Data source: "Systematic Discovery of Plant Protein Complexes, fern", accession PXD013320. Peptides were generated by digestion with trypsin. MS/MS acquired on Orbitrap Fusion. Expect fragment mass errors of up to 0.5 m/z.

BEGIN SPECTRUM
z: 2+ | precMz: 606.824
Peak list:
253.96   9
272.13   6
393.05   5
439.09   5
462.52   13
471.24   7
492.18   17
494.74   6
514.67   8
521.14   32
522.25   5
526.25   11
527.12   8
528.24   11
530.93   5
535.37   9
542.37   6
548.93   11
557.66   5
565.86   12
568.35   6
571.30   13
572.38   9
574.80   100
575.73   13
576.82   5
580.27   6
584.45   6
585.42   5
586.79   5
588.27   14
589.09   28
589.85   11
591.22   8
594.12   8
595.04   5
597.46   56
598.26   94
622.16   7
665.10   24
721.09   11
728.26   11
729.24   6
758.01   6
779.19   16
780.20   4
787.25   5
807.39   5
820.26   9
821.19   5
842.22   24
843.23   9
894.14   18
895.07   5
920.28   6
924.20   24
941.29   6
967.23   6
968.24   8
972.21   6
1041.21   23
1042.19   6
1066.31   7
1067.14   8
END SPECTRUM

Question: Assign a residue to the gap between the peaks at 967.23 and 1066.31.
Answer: That is a gap of 99.08, so it matches valine (V) (residue mass 99.07).

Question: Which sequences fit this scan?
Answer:
#1 (ac)-TQVNHVVM(ox)VK 99%

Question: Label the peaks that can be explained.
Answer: y3+ (393.05), y4+ (492.18), y5+ (591.22), y6+ (728.26), y7+ (842.22), y8+ (941.29), y8++ (471.24), y9++ (535.37), b2+ (272.13), b5+ (622.16), b6+ (721.09), b7+ (820.26), b8+ (967.23), b9+ (1066.31), b2-H2O+ (253.96), a5+ (594.12), prec-H2O++ (597.46), y6+ iso1 (729.24), b7+ iso1 (821.19), y7+ iso1 (843.23)

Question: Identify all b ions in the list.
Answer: b2, b5, b6, b7, b8 and b9.